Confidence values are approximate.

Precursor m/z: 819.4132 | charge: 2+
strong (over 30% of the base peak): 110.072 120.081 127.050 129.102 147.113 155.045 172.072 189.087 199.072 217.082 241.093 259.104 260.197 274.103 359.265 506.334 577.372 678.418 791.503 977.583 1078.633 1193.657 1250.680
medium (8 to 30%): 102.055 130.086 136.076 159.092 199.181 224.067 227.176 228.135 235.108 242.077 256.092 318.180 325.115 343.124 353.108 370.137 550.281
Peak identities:
m/z 102.06: E immonium
m/z 120.08: F immonium
m/z 129.10: y1-H2O
m/z 130.09: y1-NH3
m/z 147.11: y1
m/z 155.05: b2-NH3
m/z 159.09: W immonium
m/z 172.07: b2
m/z 189.09: int(SE-CO)
m/z 199.07: int(SE-H2O)
m/z 217.08: int(SE)
m/z 241.09: b3-H2O
m/z 242.08: b3-NH3
m/z 256.09: int(SEG-H2O)
m/z 259.10: b3
m/z 260.20: y2
m/z 274.10: int(SEG)
m/z 318.18: int(AFV)
m/z 359.27: y3
m/z 370.14: b4-H2O
m/z 506.33: y4
m/z 577.37: y5
m/z 678.42: y6
m/z 791.50: y7
m/z 977.58: y8
m/z 1078.63: y9
m/z 1193.66: y10
m/z 1250.68: y11
Proposed sequence: GNSEGN[Deamidated]TWLTAFVLK
Assignment confidence: 0.99
Modifications: deamidation on N6
Calculated mass: 1636.8097 Da
Precursor error: +1.3 ppm
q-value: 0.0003
Protein's organism: Bos taurus
Residues whose order the peaks leave open: G1-N2

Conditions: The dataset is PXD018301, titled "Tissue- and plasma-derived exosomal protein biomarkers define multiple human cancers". The study's record names Homo sapiens and Mus musculus. Recorded for this sample: strain: 4T1 (breast cancer cell line); material: exosomes from cell culture supernatant; extract: sequential ultracentrifugation, tryptic digest. The digest was prepared with trypsin. Dissociation method: HCD.